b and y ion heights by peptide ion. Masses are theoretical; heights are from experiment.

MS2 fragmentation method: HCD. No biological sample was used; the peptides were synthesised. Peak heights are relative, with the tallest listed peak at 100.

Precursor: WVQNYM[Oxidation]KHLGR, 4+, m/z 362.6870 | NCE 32
(173.116, 3.5) y3^2+
(175.119, 28.4) y1
(232.140, 59.3) y2
(241.645, 35.9) y4^2+
(286.155, 16.2) b2
(305.693, 12.1) y5^2+
(307.497, 2.9) y7^3+
(345.224, 81.4) y3
(345.512, 2.1) y8^3+
(379.211, 26.1) y6^2+
(414.214, 2.3) b3
(425.210, 1.1) b10^3+
(460.742, 17.8) y7^2+
(482.283, 100.0) y4
(517.764, 10.7) y8^2+
(581.793, 1.8) y9^2+
(610.378, 33.4) y5
(757.414, 6.6) y6
(920.477, 1.8) y7

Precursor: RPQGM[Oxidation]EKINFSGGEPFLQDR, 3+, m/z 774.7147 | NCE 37
(175.119, 34.8) y1
(254.161, 12.7) b2
(290.146, 4.2) y2
(382.220, 8.0) b3
(388.208, 7.9) y6^2+
(418.204, 6.2) y3
(422.211, 2.5) b7^2+
(439.241, 3.1) b4
(478.753, 6.0) b8^2+
(531.289, 10.9) y4
(535.774, 4.2) b9^2+
(586.277, 9.8) b5
(678.357, 10.3) y5
(709.846, 2.5) b13^2+
(715.319, 24.1) b6
(775.410, 100.0) y6
(843.414, 8.2) b7
(904.452, 5.5) y7
(956.498, 3.2) b8
(961.474, 12.1) y8
(1018.495, 42.2) y9
(1070.541, 2.5) b9
(1105.527, 47.0) y10
(1252.596, 19.3) y11
(1366.639, 15.4) y12
(1418.685, 5.6) b13

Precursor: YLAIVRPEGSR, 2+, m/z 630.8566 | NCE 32
(175.119, 57.9) y1
(262.151, 3.1) y2
(277.155, 98.7) b2
(319.172, 83.8) y3
(348.192, 100.0) b3
(351.188, 6.0) y6^2+
(400.722, 6.1) y7^2+
(457.264, 14.0) y8^2+
(461.276, 11.7) b4
(471.774, 2.7) b8^2+
(492.783, 22.9) y9^2+
(545.268, 78.9) y5
(549.325, 24.5) y10^2+
(560.344, 3.5) b5
(701.369, 6.9) y6
(716.445, 30.6) b6
(800.437, 12.2) y7
(813.498, 2.7) b7
(913.521, 5.9) y8
(942.541, 63.7) b8
(984.559, 13.6) y9
(999.562, 3.0) b9
(1086.594, 27.8) b10

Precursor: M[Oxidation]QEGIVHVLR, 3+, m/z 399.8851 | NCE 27
(175.119, 17.9) y1
(262.669, 76.3) y4^2+
(276.101, 13.9) b2
(288.203, 32.8) y2
(312.203, 66.2) y5^2+
(368.745, 10.1) y6^2+
(387.271, 90.4) y3
(397.256, 79.2) y7^2+
(405.144, 5.2) b3
(406.192, 3.9) b7^2+
(461.777, 43.4) y8^2+
(462.165, 6.3) b4
(524.330, 100.0) y4
(525.806, 4.9) y9^2+
(575.249, 8.3) b5
(623.399, 40.3) y5
(674.318, 3.8) b6
(736.483, 2.7) y6
(793.504, 7.1) y7
(922.547, 1.0) y8

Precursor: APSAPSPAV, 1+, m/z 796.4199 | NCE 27
(169.097, 4.8) b2
(189.123, 0.3) y2
(256.129, 6.0) b3
(286.176, 45.8) y3
(327.166, 13.9) b4
(373.208, 4.6) y4
(424.219, 7.1) b5
(470.261, 100.0) y5
(511.251, 40.9) b6
(541.298, 16.1) y6
(608.304, 2.4) b7
(628.330, 4.0) y7
(679.341, 15.1) b8
(725.383, 9.1) y8

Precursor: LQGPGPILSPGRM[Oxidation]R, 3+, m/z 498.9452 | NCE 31
(175.119, 1.5) y1
(242.150, 15.6) b2
(299.171, 3.6) b3
(316.668, 0.4) y5^2+
(360.185, 1.4) y6^2+
(416.727, 2.3) y7^2+
(473.269, 1.3) y8^2+
(521.795, 7.9) y9^2+
(550.298, 7.9) b6
(550.306, 7.9) y10^2+
(587.341, 1.3) b12^2+
(598.832, 18.9) y11^2+
(627.343, 100.0) y12^2+
(632.330, 1.0) y5
(691.372, 7.7) y13^2+
(719.362, 0.7) y6
(832.446, 0.6) y7

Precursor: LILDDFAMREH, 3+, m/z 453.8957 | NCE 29
(156.077, 58.9) y1
(227.175, 37.5) b2
(285.119, 2.9) y2
(322.153, 5.7) y5^2+
(395.687, 20.2) y6^2+
(441.220, 13.2) y3
(453.200, 30.4) y7^2+
(510.714, 42.5) y8^2+
(567.256, 100.0) y9^2+
(572.261, 40.1) y4
(623.798, 12.4) y10^2+
(643.298, 50.4) y5
(790.366, 25.6) y6
(905.393, 36.8) y7
(1020.420, 36.2) y8
(1133.504, 3.0) y9